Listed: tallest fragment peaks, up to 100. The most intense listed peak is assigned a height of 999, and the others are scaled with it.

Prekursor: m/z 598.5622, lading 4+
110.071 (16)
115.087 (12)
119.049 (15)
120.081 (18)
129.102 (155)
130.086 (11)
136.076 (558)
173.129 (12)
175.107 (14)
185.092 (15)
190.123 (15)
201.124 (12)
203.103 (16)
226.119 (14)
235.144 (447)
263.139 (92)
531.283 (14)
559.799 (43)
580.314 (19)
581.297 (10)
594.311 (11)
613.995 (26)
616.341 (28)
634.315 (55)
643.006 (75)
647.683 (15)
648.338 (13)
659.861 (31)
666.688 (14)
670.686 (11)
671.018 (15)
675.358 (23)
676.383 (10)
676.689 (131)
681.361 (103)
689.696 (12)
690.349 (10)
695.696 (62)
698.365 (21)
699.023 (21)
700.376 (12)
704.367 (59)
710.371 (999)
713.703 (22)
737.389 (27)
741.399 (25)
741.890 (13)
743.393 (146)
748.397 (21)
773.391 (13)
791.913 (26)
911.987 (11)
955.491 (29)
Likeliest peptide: YVTTSTRTYSLGSALRPSTSRS (confidence 99%)
Modified residues: none
Formula: C101H167N31O36
Precursor mass error: +0.3 ppm
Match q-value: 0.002
Protein: Vimentin (VIM, P08670)
Location: 30-51
Organism: Homo sapiens
Precursor neutral mass: 2390.220 Da
Peak annotations: 634.32 [y6], 559.80 [y11^2], 616.34 [y12^2], 659.86 [y13^2], 791.91 [y15^2], 580.31 [y16^3], 614.00 [y17^3], 643.01 [y18^3], 676.69 [y19^3], 710.37 [y20^3], 743.39 [y21^3], 263.14 [b2], 773.39 [y7-NH3], 955.49 [y18-NH3^2], 235.14 [a2], 594.31 [precursor-NH3^4], 173.13 [internal VT-CO], 175.11 [internal TT-CO], 185.09 [internal PS], 201.12 [internal VT], 203.10 [internal TT], 136.08 [immonium Y]

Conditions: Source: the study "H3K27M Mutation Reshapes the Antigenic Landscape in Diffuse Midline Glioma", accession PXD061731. Species sampled: Homo sapiens. The study asks how the H3K27M histone mutation shapes HLA class I peptide presentation in paediatric diffuse midline glioma. Patient-derived H3K27M-mutant cell lines and isogenic lines with the mutant allele knocked out were profiled by immunopeptidomics, basal and after IFN-gamma stimulation. This subset holds the untreated BT245 parental and knockout samples, each as two acetonitrile fraction pools. Conditions of this sample: strain: BT245; material: cells; genotype: H3K27M knockout (mutant H3F3A allele disrupted); health: diffuse midline glioma, H3K27-altered; treatment: untreated; medium: tumour stem medium; extract: HLA class I immunoprecipitation (W6/32). No protease was used to prepare these peptides. Instrument = Orbitrap Exploris 480; fragmentation = HCD.